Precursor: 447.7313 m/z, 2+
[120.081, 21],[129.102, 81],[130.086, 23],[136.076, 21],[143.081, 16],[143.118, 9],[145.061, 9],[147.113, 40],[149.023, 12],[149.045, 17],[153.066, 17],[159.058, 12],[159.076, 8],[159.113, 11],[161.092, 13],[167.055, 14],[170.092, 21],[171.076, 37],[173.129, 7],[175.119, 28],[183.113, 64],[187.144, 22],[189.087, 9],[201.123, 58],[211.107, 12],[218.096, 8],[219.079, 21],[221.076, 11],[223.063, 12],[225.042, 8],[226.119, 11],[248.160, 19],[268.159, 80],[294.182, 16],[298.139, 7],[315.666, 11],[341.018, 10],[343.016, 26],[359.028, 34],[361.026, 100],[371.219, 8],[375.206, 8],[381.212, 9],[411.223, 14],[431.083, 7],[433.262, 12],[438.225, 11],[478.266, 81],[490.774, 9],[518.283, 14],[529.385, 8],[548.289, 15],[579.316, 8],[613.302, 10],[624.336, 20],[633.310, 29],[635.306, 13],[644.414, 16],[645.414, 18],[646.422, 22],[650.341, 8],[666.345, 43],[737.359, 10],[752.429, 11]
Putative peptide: EVSTPSFK 0.99
Chemical formula: C40H63N9O14 | Monoisotopic mass: 893.4494 Da | Precursor mass error: -1.6 ppm | Intensity explained: 29% | Bond coverage: 6 of 7 | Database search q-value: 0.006 | Source protein: Apolipoprotein Ba (apoba, A0A8C4DSJ0) | Species: Dicentrarchus labrax
Matched peaks: immonium F 120.081 | y(1)-H2O+ 129.102 | y(1)-NH3+ 130.086 | y(1)+ 147.113 | a(2)+ 201.123 | b(2)-H2O+ 211.107 | y(2)+ 294.182 | b(3)-H2O+ 298.139 | y(3)+ 381.212 | y(4)+ 478.266 | y(5)+ 579.316 | y(6)+ 666.345

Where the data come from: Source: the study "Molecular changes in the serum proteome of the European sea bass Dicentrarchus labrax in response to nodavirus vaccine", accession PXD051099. Sample origin: Dicentrarchus labrax. Recorded for this sample: material: blood serum. Enzymatic digestion was performed using trypsin. Source instrument: Orbitrap Exploris 480.